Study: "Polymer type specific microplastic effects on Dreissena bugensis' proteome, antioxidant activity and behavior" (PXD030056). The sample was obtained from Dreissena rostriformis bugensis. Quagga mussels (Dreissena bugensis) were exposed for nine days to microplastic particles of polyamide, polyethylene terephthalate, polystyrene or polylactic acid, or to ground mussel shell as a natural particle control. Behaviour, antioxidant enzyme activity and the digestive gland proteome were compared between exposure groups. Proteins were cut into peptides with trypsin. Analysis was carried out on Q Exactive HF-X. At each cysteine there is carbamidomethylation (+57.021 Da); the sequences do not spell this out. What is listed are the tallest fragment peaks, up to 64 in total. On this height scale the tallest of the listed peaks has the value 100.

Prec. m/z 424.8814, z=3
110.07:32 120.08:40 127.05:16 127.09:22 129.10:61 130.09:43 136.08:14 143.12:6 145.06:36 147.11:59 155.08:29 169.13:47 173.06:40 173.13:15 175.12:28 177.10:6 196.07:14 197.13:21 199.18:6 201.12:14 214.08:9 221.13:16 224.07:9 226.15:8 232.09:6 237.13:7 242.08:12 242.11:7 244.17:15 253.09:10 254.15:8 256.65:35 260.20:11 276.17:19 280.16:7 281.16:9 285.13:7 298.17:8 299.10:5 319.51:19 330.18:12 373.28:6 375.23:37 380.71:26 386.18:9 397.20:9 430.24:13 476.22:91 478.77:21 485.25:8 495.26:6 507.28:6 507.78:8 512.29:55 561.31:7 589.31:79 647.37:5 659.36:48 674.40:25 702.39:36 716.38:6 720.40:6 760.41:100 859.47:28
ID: DGSGPVTFHVTR
Conf.: secure, 99%
Not ruled out: nothing close
Precursor error: -2.7 ppm
Intensity explained: 58%
Bonds covered: 10 of 11
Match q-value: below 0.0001
Protein match: Dipeptidyl peptidase 3 (DPMN_086530, A0A9D4QVA4)
Observed mass: 1271.622 Da
Order not fixed by the main ion series: D1-G2
Peak annotations: 110.07: imm H, 120.08: imm F, 127.09: internal GP-CO, 145.06: a2, 155.08: internal GP, 169.13: internal PV-CO, 173.06: b2, 173.13: internal VT-CO, 175.12: y1, 197.13: internal PV, 201.12: internal VT, 232.09: a3, 237.13: internal HV, 242.08: b3-H2O, 242.11: internal SGP, 254.15: internal GPV, 256.65: y4++, 276.17: y2, 280.16: internal PVT-H2O, 285.13: internal FH, 298.17: internal PVT, 299.10: b4-H2O, 330.18: y5++, 375.23: y3, 380.71: y6++, 386.18: internal TFH, 430.24: y7++, 478.77: y8++, 485.25: internal VTFH, 495.26: y4-NH3, 507.28: y9++, 507.78: y9++ iso1, 512.29: y4, 659.36: y5, 760.41: y6, 859.47: y7